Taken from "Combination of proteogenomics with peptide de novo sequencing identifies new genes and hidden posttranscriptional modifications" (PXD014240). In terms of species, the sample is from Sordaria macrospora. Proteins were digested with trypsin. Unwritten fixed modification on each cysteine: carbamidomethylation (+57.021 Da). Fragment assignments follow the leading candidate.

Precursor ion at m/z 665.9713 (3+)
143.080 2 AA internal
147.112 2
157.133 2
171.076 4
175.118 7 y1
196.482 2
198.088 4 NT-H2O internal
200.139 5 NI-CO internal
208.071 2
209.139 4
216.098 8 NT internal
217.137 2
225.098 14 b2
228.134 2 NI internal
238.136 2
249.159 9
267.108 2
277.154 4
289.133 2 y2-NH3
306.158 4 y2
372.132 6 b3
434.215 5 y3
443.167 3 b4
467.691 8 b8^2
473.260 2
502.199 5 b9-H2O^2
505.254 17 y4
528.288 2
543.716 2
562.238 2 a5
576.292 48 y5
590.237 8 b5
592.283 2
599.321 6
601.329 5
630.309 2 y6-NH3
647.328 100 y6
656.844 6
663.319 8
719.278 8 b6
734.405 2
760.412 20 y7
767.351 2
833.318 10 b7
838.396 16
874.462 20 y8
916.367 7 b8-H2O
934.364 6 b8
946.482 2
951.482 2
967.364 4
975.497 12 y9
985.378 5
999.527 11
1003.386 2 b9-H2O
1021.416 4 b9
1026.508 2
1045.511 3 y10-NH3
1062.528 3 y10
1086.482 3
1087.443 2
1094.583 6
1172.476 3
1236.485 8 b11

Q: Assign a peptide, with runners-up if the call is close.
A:
- SHM(+15.99)AFENTSTNIAAAQMR (confidence 0.99)

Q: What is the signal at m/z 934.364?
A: The ion b8 gives the peak at m/z 934.364; it corresponds to the first 8 residues (SHMAFENT), charge 1+.

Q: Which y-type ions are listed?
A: y1, y2, y3, y4, y5, y6, y7, y8, y9 and y10.

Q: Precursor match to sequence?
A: Theoretical m/z = 665.9719, thus error = -0.9 ppm.

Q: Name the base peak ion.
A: m/z 647.328 is identified as y6, representing the last 6 residues (AAAQMR), charge 1+.